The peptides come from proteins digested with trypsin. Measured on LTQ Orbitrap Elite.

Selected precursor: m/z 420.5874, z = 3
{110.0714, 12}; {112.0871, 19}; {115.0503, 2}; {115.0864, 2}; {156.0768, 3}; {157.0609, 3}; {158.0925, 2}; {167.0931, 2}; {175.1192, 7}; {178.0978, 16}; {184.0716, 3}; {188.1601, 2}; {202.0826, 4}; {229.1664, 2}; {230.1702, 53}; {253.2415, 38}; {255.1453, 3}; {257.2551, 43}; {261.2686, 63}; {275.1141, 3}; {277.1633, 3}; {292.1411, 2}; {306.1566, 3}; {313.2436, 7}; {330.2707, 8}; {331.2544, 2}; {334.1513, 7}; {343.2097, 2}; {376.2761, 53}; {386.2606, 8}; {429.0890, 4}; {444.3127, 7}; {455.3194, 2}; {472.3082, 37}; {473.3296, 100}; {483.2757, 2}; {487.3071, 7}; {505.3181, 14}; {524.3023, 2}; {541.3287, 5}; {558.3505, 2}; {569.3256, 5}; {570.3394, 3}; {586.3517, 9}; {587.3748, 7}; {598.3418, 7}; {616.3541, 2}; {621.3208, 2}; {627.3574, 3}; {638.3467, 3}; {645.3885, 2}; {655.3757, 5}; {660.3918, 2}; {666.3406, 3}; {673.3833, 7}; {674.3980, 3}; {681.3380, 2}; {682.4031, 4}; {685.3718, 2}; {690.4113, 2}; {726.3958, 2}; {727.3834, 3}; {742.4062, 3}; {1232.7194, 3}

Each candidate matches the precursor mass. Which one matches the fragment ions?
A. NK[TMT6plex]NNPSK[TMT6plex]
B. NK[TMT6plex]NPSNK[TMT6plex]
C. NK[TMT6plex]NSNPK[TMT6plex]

C, sequence NK[TMT6plex]NSNPK[TMT6plex]. The matched b and y ions number 4 for A, 4 for B and 7 for C.

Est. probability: 99%
Marked peaks: 473.3296 [y2], 230.1702 [whole tag], 376.2761 [y1], 472.3082 [b2], 586.3517 [b3], 673.3833 [b4], 444.3127 [a2], 587.3748 [y3], 655.3757 [b4-H2O], 569.3256 [b3-NH3], 674.3980 [y4], 455.3194 [y2-H2O], 645.3885 [a4]